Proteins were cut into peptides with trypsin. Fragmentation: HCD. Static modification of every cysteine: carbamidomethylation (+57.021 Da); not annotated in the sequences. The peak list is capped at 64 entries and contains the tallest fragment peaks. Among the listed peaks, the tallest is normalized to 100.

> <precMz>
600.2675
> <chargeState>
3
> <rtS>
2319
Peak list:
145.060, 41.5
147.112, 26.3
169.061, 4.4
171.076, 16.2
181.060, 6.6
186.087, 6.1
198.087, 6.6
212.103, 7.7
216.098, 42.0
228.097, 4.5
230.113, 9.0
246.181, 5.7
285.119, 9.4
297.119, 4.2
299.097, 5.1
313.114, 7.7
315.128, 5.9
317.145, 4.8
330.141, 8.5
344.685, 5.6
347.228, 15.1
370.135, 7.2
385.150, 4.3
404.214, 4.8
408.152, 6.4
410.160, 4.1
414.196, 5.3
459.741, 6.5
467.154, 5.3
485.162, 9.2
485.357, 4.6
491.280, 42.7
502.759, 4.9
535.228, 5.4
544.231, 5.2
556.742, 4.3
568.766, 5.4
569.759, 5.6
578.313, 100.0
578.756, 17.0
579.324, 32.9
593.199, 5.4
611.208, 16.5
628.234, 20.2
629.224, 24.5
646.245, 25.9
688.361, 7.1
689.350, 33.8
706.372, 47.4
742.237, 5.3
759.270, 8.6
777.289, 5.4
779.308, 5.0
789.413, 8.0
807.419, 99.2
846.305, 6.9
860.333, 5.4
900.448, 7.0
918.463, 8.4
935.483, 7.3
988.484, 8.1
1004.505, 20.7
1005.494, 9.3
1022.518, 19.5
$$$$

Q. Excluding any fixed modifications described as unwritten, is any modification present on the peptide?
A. No.

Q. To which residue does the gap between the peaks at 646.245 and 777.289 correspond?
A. The observed gap, 131.044, agrees with the residue mass of methionine (M), 131.040.

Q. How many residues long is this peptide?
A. Length: 19 residues.

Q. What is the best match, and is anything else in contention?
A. SGANGDGSMSQTQSGSTVK
Match confidence: 0.99
Other contenders: none close

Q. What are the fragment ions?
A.
- 145.060: b2
- 147.112: y1
- 186.087: internal AN
- 198.087: b3-H2O
- 212.103: internal QT-H2O
- 216.098: b3
- 230.113: internal QT
- 246.181: y2
- 313.114: b4-NH3
- 317.145: internal SQT
- 330.141: b4
- 344.685: y7-H2O^2
- 347.228: y3
- 370.135: b5-NH3
- 404.214: y8^2
- 485.162: b6-NH3
- 491.280: y5
- 502.759: y10-H2O^2
- 568.766: y11-NH3^2
- 578.313: y6
- 628.234: b8-H2O
- 629.224: b8-NH3
- 646.245: b8
- 688.361: y7-H2O
- 689.350: y7-NH3
- 706.372: y7
- 759.270: b9-H2O
- 777.289: b9
- 789.413: y8-H2O
- 807.419: y8
- 846.305: b10-H2O
- 918.463: y9-NH3
- 935.483: y9
- 1004.505: y10-H2O
- 1005.494: y10-NH3
- 1022.518: y10